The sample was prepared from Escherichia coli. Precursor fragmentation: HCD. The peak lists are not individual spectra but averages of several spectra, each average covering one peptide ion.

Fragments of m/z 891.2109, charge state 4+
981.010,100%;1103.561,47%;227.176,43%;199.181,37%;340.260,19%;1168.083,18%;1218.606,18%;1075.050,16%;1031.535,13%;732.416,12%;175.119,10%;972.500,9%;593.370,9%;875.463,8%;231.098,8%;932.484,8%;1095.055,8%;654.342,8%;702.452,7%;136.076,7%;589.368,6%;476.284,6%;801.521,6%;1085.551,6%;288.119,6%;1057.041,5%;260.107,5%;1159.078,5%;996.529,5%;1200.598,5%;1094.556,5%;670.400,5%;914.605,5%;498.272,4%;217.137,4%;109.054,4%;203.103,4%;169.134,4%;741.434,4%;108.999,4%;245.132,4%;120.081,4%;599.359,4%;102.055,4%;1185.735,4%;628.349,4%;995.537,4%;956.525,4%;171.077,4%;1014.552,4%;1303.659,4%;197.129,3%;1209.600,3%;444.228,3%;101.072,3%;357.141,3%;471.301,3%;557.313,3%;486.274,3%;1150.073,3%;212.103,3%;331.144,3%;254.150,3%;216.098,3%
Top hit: IILMQAANTGLTEGSTPNGNDYDRDIVIISTLR
Certainty: 0.99
Other contenders: none
Mods: none | Elemental formula: C152H253N43O53S | Share of listed intensity explained: 89% | Cleavages seen: 23 of 32 | Order not shown by the fragments: N8-T9, G10-L11, G19-D21, Y22-D23, R24-D25, S30-L32
Fragment assignments:
mz,ion
101.072,imm(Q)
102.055,imm(E)
136.076,imm(Y)
175.119,y1
199.181,a2
203.103,TE-CO internal
212.103,PN internal
216.098,NT internal
217.137,LM-CO internal
227.176,b2
231.098,TE internal
245.132,LM internal
260.107,MQ internal
288.119,TEG internal
331.144,MQA internal
340.260,b3
444.228,LMQA internal
471.301,b4
476.284,y4
486.274,ILMQ internal
589.368,y5
593.370,y10^2
599.359,b5
654.342,y17^3
670.400,b6
702.452,y6
732.416,y12^2
741.434,b7
801.521,y7
875.463,y15^2
914.605,y8
932.484,y16^2
956.525,b9
972.500,y17-NH3^2
981.010,y17^2
995.537,b10-H2O
996.529,b10-NH3
1031.535,y18^2
1075.050,y19^2
1094.556,y20-H2O^2
1095.055,y20-NH3^2
1103.561,y20^2
1159.078,y21-H2O^2
1168.083,y21^2
1185.735,y10
1209.600,y22-H2O^2
1218.606,y22^2
1303.659,y24^2